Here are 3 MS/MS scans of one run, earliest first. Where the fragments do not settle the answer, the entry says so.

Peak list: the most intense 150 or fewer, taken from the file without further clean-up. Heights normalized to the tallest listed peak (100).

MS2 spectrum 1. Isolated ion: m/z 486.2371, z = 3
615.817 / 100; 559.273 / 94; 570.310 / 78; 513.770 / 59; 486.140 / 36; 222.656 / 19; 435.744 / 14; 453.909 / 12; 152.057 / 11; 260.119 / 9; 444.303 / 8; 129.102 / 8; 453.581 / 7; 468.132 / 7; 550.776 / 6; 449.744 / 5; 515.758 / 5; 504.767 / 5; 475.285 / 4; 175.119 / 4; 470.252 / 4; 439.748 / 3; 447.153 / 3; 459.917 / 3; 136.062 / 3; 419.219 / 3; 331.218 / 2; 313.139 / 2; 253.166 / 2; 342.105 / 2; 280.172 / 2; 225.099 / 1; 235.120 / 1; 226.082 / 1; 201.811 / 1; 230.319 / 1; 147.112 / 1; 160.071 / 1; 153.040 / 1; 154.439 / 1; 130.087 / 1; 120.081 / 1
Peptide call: KLSC[Carbamidomethyl]S[Phospho]LEDLRR
Confidence: secure
Bonds covered: 4 of 10
Assigned peaks: 175.12: y1, 331.22: y2, 444.30: y3, 222.66: y3^2, 280.17: y4^2, 435.74: y7-H3PO4^2, 515.76: y8-H3PO4^2, 559.27: y9-H3PO4^2, 615.82: y10-H3PO4^2, 453.58: parent-H3PO4^3

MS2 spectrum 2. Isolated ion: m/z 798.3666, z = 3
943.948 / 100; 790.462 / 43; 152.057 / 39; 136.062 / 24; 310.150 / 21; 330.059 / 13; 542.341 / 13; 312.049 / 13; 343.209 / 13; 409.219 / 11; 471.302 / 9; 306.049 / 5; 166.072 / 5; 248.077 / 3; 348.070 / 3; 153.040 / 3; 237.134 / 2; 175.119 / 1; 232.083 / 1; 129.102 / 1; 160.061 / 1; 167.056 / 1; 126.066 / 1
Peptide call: ATHVPENS[Phospho]DTEQDVFTAKPAR
Confidence: uncertain
Also possible: ATHVPENSDT[Phospho]EQDVFTAKPAR (outside chance)
Assigned peaks for the first candidate: 175.12: y1, 343.21: y3, 471.30: y4, 542.34: y5, 790.46: y7, 310.15: b3, 409.22: b4, 943.95: y17-H3PO4^2, 237.13: HV internal

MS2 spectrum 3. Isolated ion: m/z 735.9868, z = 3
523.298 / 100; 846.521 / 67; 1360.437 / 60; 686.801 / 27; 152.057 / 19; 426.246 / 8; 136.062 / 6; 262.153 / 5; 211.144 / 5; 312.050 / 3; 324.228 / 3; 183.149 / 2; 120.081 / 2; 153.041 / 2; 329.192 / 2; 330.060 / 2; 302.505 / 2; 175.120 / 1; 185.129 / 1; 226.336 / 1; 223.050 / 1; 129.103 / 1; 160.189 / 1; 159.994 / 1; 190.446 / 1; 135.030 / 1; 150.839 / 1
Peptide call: HC[Carbamidomethyl]C[Carbamidomethyl]SS[Phospho]TDFGDLPLLPPPGR
Confidence: outside chance
Also possible: HC[Carbamidomethyl]C[Carbamidomethyl]S[Phospho]STDFGDLPLLPPPGR (outside chance); HC[Carbamidomethyl]C[Carbamidomethyl]SST[Phospho]DFGDLPLLPPPGR (outside chance)
Assigned peaks for the first candidate: 175.12: y1, 329.19: y3, 426.25: y4, 523.30: y5, 262.15: y5^2, 846.52: y8, 1360.44: b11, 183.15: LP-CO internal, 211.14: LP internal, 324.23: LPL internal, 120.08: immonium F

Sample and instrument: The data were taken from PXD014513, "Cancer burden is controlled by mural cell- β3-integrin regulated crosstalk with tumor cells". Organism of origin: Mus musculus. The study asks how beta3-integrin on mural cells (pericytes) controls paracrine crosstalk with tumor cells. Phosphoproteomes were compared between wild-type and beta3-integrin-null pericytes, and between B16F0 melanoma cells treated for 24 hours with conditioned medium from wild-type or beta3-integrin-null pericytes. Protease: trypsin. Analysis was carried out on Q Exactive Plus.